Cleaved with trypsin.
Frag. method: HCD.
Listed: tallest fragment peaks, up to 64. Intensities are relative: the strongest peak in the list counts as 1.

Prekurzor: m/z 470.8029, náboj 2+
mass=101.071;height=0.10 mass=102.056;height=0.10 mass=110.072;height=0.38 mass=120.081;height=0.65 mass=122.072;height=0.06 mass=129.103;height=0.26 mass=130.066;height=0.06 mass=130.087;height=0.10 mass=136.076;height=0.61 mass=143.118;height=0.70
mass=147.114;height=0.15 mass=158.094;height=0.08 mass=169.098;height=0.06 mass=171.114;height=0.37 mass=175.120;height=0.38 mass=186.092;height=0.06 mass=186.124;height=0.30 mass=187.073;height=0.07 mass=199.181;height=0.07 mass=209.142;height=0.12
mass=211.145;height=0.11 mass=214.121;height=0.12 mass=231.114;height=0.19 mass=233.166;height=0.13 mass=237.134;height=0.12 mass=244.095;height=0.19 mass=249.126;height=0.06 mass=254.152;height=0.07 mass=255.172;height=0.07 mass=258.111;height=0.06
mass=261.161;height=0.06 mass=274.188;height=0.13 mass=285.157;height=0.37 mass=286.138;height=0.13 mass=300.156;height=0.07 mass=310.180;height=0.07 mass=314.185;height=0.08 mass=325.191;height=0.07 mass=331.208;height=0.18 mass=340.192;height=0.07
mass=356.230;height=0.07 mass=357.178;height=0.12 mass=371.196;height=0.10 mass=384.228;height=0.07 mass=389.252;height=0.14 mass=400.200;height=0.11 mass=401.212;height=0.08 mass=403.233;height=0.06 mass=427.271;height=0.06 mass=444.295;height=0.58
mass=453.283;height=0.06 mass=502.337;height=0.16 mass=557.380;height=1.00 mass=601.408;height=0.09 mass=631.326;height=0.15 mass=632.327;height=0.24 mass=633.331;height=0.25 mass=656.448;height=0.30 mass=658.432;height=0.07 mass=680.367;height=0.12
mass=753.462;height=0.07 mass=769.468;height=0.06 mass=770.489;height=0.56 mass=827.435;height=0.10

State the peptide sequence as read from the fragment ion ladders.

The precursor appears at m/z 470.8029 with charge 2+; its neutral mass is 939.591 Da.

For the y series, read from the C-terminus and start from water plus a proton (19.018):
y1 175.120: +156.102 = R
y2 274.188: +99.068 = V
y3 331.208: +57.020 = G
y4 444.295: +113.087 = L/I
y5 557.380: +113.085 = L/I
y6 656.448: +99.068 = V
y7 770.489: +114.041 = N
Remainder from the last y ion to MH+: 170.11 = possibly A + V, or G + L/I (order not shown)

b ladder, read from the N-terminal end, beginning with a proton (1.007):
b2 171.114: +170.107 = possibly A + V, or G + L/I (order not shown)
b3 285.157: +114.043 = N
b4 384.228: +99.071 = V

These singly charged ions give only part of the sequence: [170.107]NVLLGVR. Any L could be I.

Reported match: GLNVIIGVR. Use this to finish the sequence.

170.107: GL, 170.106 by calculation
The peptide's calculated mass is 939.587 Da.

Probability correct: 99%
Assignments: 143.118 (a2) | 158.094 (y1-NH3) | 171.114 (b2) | 175.120 (y1) | 186.124 (NV-CO internal) | 214.121 (NV internal) | 274.188 (y2) | 285.157 (b3) | 314.185 (y3-NH3) | 331.208 (y3) | 356.230 (a4) | 384.228 (b4) | 427.271 (y4-NH3) | 444.295 (y4) | 557.380 (y5) | 656.448 (y6) | 753.462 (y7-NH3) | 770.489 (y7)